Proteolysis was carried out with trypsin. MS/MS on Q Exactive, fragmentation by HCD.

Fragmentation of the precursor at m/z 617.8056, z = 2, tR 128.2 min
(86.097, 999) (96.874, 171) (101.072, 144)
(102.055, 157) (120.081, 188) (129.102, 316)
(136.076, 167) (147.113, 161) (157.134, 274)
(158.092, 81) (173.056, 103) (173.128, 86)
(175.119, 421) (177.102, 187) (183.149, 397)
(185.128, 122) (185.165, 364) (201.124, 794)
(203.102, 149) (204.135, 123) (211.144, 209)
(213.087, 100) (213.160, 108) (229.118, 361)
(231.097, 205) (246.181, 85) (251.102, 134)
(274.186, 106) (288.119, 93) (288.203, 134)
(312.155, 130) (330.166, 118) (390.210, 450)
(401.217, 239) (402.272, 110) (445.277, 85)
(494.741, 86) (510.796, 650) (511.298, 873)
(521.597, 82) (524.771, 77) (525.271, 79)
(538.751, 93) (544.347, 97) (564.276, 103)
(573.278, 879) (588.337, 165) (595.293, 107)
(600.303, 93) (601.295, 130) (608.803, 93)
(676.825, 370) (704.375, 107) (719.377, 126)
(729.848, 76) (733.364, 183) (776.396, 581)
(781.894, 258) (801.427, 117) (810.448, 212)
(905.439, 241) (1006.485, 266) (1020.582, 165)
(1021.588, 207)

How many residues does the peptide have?
Its length is 12 residues.

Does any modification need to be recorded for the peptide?
None to report.

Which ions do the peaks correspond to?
{"y1 +K": 147.113, "y2 +V": 246.181, "y4 +GV": 402.272, "y6 +AD": 588.337, "y7 +M": 719.377, "y8 +G": 776.396, "y9 +E": 905.439, "y10 +T": 1006.485, "b2 +DL": 229.118, "b3 +T": 330.166, "y1-H2O": 129.102, "y10-H2O(2+)": 494.741, "b3-H2O": 312.155, "a2": 201.124, "p-H2O(2+)": 608.803, "internal TEG": 288.119, "immonium L/I": 86.097, "immonium E": 102.055}

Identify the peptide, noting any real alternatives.
DLTEGMADGVVK
Confidence: secure, 99%
Alternatives: nothing close